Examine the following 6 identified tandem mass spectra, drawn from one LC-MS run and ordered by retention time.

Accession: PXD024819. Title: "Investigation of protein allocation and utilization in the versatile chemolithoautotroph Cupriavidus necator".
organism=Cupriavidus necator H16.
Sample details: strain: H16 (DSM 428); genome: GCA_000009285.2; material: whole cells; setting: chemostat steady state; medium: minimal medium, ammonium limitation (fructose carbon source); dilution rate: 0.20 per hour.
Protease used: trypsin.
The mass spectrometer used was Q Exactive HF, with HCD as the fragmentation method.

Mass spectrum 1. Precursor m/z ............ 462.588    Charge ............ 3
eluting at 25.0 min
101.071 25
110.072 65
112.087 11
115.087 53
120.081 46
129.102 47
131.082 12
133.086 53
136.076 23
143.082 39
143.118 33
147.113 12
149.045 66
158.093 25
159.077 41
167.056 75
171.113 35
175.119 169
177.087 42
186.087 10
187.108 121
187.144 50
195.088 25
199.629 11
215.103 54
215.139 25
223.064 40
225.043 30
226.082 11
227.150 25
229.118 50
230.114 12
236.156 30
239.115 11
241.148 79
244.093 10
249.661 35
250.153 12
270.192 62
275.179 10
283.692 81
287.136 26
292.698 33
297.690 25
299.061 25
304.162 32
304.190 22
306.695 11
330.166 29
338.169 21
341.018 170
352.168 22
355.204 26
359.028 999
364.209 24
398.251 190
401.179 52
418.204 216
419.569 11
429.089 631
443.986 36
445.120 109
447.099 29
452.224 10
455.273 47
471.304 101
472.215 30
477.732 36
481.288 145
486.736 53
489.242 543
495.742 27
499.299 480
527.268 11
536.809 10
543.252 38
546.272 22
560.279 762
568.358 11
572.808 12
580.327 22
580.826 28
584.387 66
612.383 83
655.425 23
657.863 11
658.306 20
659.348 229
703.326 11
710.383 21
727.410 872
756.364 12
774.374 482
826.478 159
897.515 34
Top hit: RLQTIDVAANER (0.99)
Neutral mass: 1384.742 Da
Fragment matches: 727.410 [b6]; 560.279 [y5]; 489.242 [y4]; 774.374 [y7]; 499.299 [b4]; 659.348 [y6]; 418.204 [y3]; 398.251 [b3]; 175.119 [y1]; 826.478 [b7]; 481.288 [b4-H2O]; 187.108 [internal DV-CO]; 471.304 [a4]; 612.383 [b5]; 241.148 [b4-H2O++]; 584.387 [a5]; 270.192 [b2]; 215.103 [internal DV]; 115.087 [internal AA-CO]; 401.179 [y3-NH3]; 187.144 [internal TI-CO]; 229.118 [internal ID]; 143.082 [internal AA]; 543.252 [y5-NH3]; 171.113 [internal VA]; 897.515 [b8]; 143.118 [internal VA-CO]; 304.162 [y2]; 472.215 [y4-NH3]; 330.166 [internal TID]; 287.136 [y2-NH3]; 355.204 [b6-H2O++]; 215.139 [internal TI]; 297.690 [b5-H2O++]; 158.093 [y1-NH3]; 101.071 [imm. Q]; 364.209 [b6++]; 710.383 [b6-NH3]; 756.364 [y7-H2O]; 250.153 [b4++]; 230.114 [internal QT]; 112.087 [imm. R-NH3]; 306.695 [b5++]; 226.082 [internal NE-H2O]; 199.629 [b3++]; 244.093 [internal NE]; 186.087 [internal AN]

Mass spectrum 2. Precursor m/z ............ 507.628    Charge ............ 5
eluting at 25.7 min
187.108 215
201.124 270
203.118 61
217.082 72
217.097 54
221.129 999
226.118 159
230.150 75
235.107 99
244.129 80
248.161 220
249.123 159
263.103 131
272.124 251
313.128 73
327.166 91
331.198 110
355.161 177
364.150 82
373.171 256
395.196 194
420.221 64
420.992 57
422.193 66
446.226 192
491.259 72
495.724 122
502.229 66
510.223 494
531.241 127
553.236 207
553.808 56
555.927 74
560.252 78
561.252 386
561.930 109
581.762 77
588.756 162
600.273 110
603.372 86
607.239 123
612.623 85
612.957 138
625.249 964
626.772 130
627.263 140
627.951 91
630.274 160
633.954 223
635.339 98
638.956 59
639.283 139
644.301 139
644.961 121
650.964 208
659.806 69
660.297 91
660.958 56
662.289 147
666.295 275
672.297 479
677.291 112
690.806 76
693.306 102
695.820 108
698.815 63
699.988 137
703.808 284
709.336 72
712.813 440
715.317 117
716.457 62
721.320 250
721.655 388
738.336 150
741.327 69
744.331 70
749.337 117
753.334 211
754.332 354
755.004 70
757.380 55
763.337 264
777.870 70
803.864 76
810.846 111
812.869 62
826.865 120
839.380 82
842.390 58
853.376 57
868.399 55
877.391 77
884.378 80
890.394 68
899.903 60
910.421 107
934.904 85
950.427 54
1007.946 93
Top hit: GDVTFDTDEHVRHDATIDDM[Oxidation]TK (0.99)
Neutral mass: 2533.104 Da
Fragment matches: 625.249 [y5]; 510.223 [y4]; 672.297 [y17+++]; 721.655 [y18+++ isotope]; 561.252 [y5-CH4SO]; 373.171 [b4]; 272.124 [b3]; 721.320 [y18+++]; 633.954 [y16+++]; 248.161 [y2]; 395.196 [y3]; 446.226 [y4-CH4SO]; 355.161 [b4-H2O]; 738.336 [y6]; 607.239 [y5-H2O]; 600.273 [y15+++]; 331.198 [y3-CH4SO]; 561.930 [y14+++]; 910.421 [y8]; 1007.946 [y17++]; 364.150 [internal TFD]; 839.380 [y7]; 244.129 [a3]; 230.150 [y2-H2O]; 313.128 [y5++]; 709.336 [y12++]; 755.004 [y19+++]; 777.870 [y13++]; 659.806 [y11++]; 502.229 [b5-H2O]; 899.903 [y15++]; 842.390 [y14++]; 950.427 [y16++]

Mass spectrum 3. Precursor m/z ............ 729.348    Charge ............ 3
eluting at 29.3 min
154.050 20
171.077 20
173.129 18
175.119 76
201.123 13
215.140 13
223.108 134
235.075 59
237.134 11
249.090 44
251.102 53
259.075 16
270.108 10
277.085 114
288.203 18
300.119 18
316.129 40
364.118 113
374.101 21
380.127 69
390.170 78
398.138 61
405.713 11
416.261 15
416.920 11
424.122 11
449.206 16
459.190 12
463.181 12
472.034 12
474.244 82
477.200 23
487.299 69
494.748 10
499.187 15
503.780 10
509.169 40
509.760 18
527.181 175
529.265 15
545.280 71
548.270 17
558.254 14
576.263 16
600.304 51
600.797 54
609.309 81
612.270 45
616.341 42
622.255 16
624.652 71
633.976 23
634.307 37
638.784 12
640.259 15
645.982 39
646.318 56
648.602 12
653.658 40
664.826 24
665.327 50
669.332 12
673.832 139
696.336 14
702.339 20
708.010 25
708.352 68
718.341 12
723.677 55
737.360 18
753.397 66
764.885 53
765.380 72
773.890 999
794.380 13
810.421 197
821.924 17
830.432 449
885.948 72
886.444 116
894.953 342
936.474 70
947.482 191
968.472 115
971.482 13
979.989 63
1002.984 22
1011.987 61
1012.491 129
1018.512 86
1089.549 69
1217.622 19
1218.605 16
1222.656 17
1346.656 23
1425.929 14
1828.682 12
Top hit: YSM[Oxidation]EISLEQAAHGHEAQIR (0.99)
Neutral mass: 2185.022 Da
Fragment matches: 773.890 [y14++]; 830.432 [y15++]; 894.953 [y16++]; 810.421 [y7]; 947.482 [y8]; 527.181 [b4]; 673.832 [y12++]; 223.108 [a2]; 1012.491 [y18++ isotope]; 886.444 [y16-NH3++]; 968.472 [y17++]; 277.085 [internal M[Oxidation]E]; 364.118 [internal SM[Oxidation]E]; 1018.512 [y9]; 474.244 [y8++]; 609.309 [y11++]; 390.170 [internal M[Oxidation]EI]; 175.119 [y1]; 885.948 [y16-H2O++]; 765.380 [y14-NH3++]; 545.280 [y10++]; 936.474 [y17-CH4SO++]; 487.299 [y4]; 380.127 [b3-H2O]; 1089.549 [y10]; 753.397 [y6]; 979.989 [y18-CH4SO++]; 398.138 [b3]; 1011.987 [y18++]; 235.075 [internal SM[Oxidation]]; 646.318 [y17+++ isotope]; 723.677 [precursor-NH3+++]; 600.797 [y11-NH3++]; 251.102 [b2]; 764.885 [y14-H2O++]; 600.304 [y11-H2O++]; 612.270 [a5]; 249.090 [internal M[Oxidation]E-CO]; 616.341 [y5]; 509.169 [b4-H2O]; 645.982 [y17+++]; 708.010 [precursor-CH4SO+++]; 664.826 [y12-H2O++]; 477.200 [internal SM[Oxidation]EI]; 1346.656 [y12]; 1002.984 [y18-H2O++]; 1217.622 [y11]; 509.760 [y9++]; 288.203 [y2]; 173.129 [internal IS-CO]; 821.924 [y15-NH3++]; 622.255 [b5-H2O]; 259.075 [internal M[Oxidation]E-H2O]; 576.263 [b5-CH4SO]; 499.187 [a4]; 640.259 [b5]; 416.261 [y3]; 201.123 [internal IS]; 463.181 [b4-CH4SO]; 405.713 [y7++]

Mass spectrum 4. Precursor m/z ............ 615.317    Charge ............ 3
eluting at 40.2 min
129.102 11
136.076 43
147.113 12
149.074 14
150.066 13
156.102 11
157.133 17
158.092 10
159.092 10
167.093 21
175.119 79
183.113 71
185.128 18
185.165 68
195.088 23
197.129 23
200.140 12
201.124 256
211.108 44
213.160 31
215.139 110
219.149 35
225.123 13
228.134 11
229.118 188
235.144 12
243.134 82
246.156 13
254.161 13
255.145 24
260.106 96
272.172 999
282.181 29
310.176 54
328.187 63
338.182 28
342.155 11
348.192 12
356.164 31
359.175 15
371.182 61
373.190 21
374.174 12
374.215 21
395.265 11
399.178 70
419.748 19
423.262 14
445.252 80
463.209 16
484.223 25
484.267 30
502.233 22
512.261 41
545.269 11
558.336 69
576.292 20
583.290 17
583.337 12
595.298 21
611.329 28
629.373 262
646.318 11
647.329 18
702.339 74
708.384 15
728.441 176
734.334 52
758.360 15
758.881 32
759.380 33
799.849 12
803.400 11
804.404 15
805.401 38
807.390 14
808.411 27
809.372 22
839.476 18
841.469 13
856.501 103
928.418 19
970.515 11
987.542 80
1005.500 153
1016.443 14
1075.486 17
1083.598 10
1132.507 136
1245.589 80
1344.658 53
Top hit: EVVIGFGHPVYTTGDPR (0.99)
Neutral mass: 1842.929 Da
Fragment matches: 272.172 [y2]; 201.124 [a2]; 229.118 [b2]; 1005.500 [y9]; 175.119 [y1]; 702.339 [y13++]; 399.178 [internal GFGH]; 185.165 [internal VI-CO]; 328.187 [b3]; 310.176 [b3-H2O]; 211.108 [b2-H2O]; 136.076 [imm. Y]; 759.380 [y14++ isotope]; 758.881 [y14++]; 213.160 [internal VI]; 808.411 [y15++]; 255.145 [y2-NH3]; 195.088 [internal GH]; 197.129 [internal PV]; 809.372 [y7]; 167.093 [internal GH-CO]; 423.262 [b4-H2O]; 254.161 [y2-H2O]; 545.269 [y5]; 342.155 [internal FGH]; 646.318 [y6]; 158.092 [y1-NH3]
Apparently also in the isolation window: EIMQVALAQAR, charge 2, m/z 615.34; its peaks: 243.134 [b2]; 246.156 [y2]; 374.174 [b3]; 374.215 [y3]; 445.252 [y4]; 502.233 [b4]; 558.336 [y5]; 629.373 [y6]; 728.441 [y7]; 856.501 [y8]; 987.542 [y9]

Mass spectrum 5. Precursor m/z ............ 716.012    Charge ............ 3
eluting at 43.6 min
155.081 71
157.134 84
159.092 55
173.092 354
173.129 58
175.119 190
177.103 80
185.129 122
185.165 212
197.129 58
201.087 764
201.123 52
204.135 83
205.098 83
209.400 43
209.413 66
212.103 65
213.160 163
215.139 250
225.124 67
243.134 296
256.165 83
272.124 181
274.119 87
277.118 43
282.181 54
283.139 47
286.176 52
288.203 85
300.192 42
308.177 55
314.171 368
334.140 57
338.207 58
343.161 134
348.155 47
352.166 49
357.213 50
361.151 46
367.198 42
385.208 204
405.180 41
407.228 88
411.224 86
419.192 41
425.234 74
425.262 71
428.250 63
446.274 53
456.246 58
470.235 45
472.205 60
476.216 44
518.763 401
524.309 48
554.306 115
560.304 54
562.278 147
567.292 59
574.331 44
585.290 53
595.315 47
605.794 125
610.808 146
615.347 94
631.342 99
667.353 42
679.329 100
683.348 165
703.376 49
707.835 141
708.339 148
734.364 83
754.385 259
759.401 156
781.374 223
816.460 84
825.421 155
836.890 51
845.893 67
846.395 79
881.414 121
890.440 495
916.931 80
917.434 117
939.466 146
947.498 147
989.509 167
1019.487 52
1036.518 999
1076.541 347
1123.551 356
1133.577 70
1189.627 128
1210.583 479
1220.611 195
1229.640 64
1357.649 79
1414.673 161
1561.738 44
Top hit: AEIAAEFGFSSPNAAEEHLR (0.99)
Neutral mass: 2145.014 Da
Fragment matches: 1036.518 [y9]; 201.087 [b2]; 1210.583 [y11]; 518.763 [y9++]; 314.171 [b3]; 1123.551 [y10]; 173.092 [a2]; 754.385 [y6]; 781.374 [y14++]; 385.208 [b4]; 175.119 [y1]; 272.124 [internal AAE]; 683.348 [y5]; 1414.673 [y13]; 825.421 [y7]; 708.339 [y13++ isotope]; 562.278 [y10++]; 939.466 [y8]; 707.835 [y13++]; 605.794 [y11++]; 185.129 [internal IA]; 881.414 [y16++]; 917.434 [y17++ isotope]; 554.306 [y4]; 679.329 [y12++]; 288.203 [y2]; 157.134 [internal IA-CO]; 256.165 [internal IAA]; 205.098 [internal FG]; 916.931 [y17++]; 177.103 [internal FG-CO]; 1357.649 [y12]; 846.395 [y15++ isotope]; 425.262 [y3]; 845.893 [y15++]; 212.103 [internal PN]; 428.250 [a5]; 456.246 [b5]; 334.140 [internal EFG]; 585.290 [b6]; 1019.487 [y9-NH3]; 286.176 [a3]; 836.890 [y15-H2O++]; 357.213 [a4]; 352.166 [internal FGF]; 283.139 [internal PNA]; 348.155 [internal AEF]; 470.235 [y8++]; 1561.738 [y14]; 277.118 [internal EF]; 367.198 [b4-H2O]; 419.192 [internal AAEF]; 405.180 [internal AEFG]
Apparently also in the isolation window: ELLSVMQADQAVK, charge 2, m/z 716.38; its peaks: 243.134 [b2]; 560.304 [y5]; 631.342 [y6]; 759.401 [y7]; 890.440 [y8]; 989.509 [y9]; 1076.541 [y10]; 1189.627 [y11]

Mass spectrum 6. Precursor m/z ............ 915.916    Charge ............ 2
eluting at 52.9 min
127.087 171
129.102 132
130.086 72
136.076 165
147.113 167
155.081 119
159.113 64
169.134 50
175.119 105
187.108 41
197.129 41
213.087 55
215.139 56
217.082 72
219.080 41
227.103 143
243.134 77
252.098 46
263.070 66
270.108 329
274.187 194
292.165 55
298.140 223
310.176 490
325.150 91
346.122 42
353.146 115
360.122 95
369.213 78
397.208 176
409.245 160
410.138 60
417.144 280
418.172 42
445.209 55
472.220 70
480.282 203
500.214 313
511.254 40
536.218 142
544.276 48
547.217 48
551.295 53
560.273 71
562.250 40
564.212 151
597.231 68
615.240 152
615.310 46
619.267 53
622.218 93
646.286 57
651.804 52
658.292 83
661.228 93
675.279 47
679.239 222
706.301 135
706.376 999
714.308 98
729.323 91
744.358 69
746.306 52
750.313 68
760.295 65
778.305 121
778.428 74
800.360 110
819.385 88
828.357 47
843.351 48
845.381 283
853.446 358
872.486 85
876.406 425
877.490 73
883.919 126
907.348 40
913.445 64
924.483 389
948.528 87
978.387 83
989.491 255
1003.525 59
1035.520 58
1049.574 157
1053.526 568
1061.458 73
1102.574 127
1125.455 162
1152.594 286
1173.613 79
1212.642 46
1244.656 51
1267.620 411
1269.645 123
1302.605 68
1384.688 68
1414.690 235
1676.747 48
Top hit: GPDM[Oxidation]FDVEAFPEAVYK (0.99)
Neutral mass: 1829.817 Da
Fragment matches: 706.376 [y6]; 1053.526 [y9]; 310.176 [y2]; 1267.620 [y11]; 924.483 [y8]; 853.446 [y7]; 270.108 [b3]; 500.214 [b5-CH4SO]; 1152.594 [y10]; 417.144 [b4]; 1414.690 [y12]; 298.140 [internal PEA]; 679.239 [b6]; 480.282 [y4]; 397.208 [internal PEAV]; 127.087 [a2]; 147.113 [y1]; 136.076 [imm. Y]; 1125.455 [b10]; 409.245 [y3]; 615.240 [b6-CH4SO]; 564.212 [b5]; 227.103 [internal PE]; 536.218 [a5]; 129.102 [y1-H2O]; 883.919 [precursor-CH4SO++]; 778.305 [b7]; 155.081 [b2]; 353.146 [b4-CH4SO]; 714.308 [b7-CH4SO]; 360.122 [internal PDM[Oxidation]]; 622.218 [internal PDM[Oxidation]FD]; 661.228 [b6-H2O]; 978.387 [b9]; 1061.458 [b10-CH4SO]; 130.086 [y1-NH3]; 560.273 [internal PEAVY]; 750.313 [a7]; 263.070 [internal DM[Oxidation]]; 760.295 [b7-H2O]; 410.138 [internal DM[Oxidation]F]; 1035.520 [y9-H2O]; 213.087 [internal PD]; 445.209 [internal EAFP]; 292.165 [y2-H2O]; 1676.747 [y14]; 843.351 [b8-CH4SO]; 252.098 [b3-H2O]; 907.348 [b8]